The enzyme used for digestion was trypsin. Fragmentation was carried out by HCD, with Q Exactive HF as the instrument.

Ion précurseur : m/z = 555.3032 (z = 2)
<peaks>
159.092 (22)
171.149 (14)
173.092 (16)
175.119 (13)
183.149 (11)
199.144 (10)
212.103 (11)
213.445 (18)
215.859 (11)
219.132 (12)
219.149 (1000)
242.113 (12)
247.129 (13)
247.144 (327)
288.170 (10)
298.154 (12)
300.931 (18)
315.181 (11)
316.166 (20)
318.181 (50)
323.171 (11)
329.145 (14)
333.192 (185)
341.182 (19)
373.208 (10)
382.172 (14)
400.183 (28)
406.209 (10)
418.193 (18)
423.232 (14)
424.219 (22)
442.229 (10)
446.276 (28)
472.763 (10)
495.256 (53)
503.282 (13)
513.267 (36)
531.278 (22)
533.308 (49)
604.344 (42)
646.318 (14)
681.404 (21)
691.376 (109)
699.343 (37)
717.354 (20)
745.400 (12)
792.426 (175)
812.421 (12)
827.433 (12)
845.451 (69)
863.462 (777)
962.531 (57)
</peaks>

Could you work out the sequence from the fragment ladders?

Neutral mass 1108.592 Da (precursor m/z 555.3032, 2+).

For the y series, read from the C-terminus and start from water plus a proton (19.018):
y2 333.192: +314.174 = a gap that could be K + W
y3 446.276: +113.084 = L/I
y4 533.308: +87.032 = S
y5 604.344: +71.036 = A
y6 691.376: +87.032 = S
y7 792.426: +101.050 = T
y8 863.462: +71.036 = A
y9 962.531: +99.069 = V
Gap from the last y ion to MH+: 147.07 = F

The b ions, taken from the N-terminus, build up from a proton (1.007):
b2 247.144: +246.137 = a gap that could be F + V
b3 318.181: +71.037 = A

These steps get as far as FVATSASL<gap 314.174>, leaving the gaps open. Each L may be isoleucine.

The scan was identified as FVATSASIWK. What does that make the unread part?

WK accounts for the 314.174 gap (calc. 314.174).
Calculated mass 1108.592 Da; observed 1108.592 Da.

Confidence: 99%
Fragment assignments: 159.092 W immonium; 173.092 int AT; 219.149 a2; 247.144 b2; 315.181 y2-18; 316.166 y2-17; 318.181 b3; 333.192 y2; 423.232 y8-18^2; 446.276 y3; 472.763 y9-18^2; 533.308 y4; 604.344 y5; 646.318 b7-18; 691.376 y6; 792.426 y7; 845.451 y8-18; 863.462 y8; 962.531 y9